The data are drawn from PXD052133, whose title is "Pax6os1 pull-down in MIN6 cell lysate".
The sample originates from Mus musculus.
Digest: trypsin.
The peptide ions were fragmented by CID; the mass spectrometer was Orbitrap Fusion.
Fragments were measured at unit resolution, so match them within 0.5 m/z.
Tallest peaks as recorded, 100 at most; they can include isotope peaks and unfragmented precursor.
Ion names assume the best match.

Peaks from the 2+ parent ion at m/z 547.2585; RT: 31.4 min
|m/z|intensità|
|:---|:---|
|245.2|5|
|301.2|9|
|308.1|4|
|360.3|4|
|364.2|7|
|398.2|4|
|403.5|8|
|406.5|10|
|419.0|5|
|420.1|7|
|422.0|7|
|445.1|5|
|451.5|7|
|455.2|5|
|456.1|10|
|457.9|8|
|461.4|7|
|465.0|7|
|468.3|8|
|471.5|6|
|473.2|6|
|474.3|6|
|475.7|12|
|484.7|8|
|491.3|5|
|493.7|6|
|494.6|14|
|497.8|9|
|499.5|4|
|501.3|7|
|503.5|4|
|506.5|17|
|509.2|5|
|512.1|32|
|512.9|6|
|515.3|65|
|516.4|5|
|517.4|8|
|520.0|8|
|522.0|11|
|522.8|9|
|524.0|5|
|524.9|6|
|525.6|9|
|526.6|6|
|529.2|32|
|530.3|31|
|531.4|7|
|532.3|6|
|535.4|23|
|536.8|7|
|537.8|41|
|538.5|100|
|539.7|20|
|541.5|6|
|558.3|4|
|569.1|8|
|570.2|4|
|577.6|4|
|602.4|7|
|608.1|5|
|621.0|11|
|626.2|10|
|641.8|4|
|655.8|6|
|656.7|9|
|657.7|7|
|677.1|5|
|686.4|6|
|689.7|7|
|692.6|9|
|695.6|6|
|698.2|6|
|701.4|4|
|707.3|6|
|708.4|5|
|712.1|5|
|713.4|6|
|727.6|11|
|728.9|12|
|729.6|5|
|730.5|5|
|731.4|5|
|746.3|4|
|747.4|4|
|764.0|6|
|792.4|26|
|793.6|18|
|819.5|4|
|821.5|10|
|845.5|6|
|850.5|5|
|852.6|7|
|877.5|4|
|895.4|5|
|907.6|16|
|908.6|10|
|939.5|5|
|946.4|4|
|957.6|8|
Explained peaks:
468.3,y3
845.5,y6
946.4,y7
364.2,b3
626.2,b5
792.4,b6
939.5,b7
538.5,precursor-H2O++
Matches:
- M[Oxidation]TDFDR[Label:13C(6)15N(4)]FK[Label:13C(6)15N(2)]	65%
- none of these	35%
Precursor neutral mass: 1092.502 Da